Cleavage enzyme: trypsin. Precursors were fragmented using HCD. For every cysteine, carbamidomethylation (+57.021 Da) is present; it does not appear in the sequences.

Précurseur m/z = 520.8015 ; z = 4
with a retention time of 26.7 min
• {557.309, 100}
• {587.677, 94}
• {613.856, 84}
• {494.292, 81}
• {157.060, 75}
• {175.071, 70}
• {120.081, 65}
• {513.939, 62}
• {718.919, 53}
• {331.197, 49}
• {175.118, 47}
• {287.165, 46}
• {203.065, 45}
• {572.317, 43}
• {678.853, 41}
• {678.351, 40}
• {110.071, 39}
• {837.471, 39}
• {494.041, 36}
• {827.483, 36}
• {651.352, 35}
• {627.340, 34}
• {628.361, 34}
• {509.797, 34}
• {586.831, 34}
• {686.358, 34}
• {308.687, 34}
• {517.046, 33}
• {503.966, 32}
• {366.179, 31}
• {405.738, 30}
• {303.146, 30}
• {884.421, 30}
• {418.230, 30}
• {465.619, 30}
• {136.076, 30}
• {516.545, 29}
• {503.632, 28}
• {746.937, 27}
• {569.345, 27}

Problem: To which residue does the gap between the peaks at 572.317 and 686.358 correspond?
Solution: For a gap of 114.041, the match is asparagine (N), with residue mass 114.043.

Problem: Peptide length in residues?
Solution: Residue count: 18.

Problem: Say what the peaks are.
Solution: y1 +R (175.118), y5 (572.317), y6 +N (686.358), y10++ (557.309), y11++ +I (613.856), y13++ +PI (718.919), y16+++ +PRA (587.677), b4++ (287.165), b10++ (569.345), b12+++ +TR (465.619), b13+++ +N (503.632), b2-NH3 (303.146), b5-NH3 (627.340), b7-NH3 (837.471), precursor-NH3++++ (516.545), imm. Y (136.076), b13+++ M+1 (503.966)

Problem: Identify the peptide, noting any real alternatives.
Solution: YRPRAPIIAVTRNPQTAR
Reliability: 99%

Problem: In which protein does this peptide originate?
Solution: Pyruvate kinase PKM (PKM, P14618, Homo sapiens), residues 444 to 461; it is shared, with other genes numbering 1.

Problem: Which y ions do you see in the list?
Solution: y1, y5, y6, y10, y11, y13 and y16.

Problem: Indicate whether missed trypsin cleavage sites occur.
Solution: Number missed: 2, directly after R4 and R12.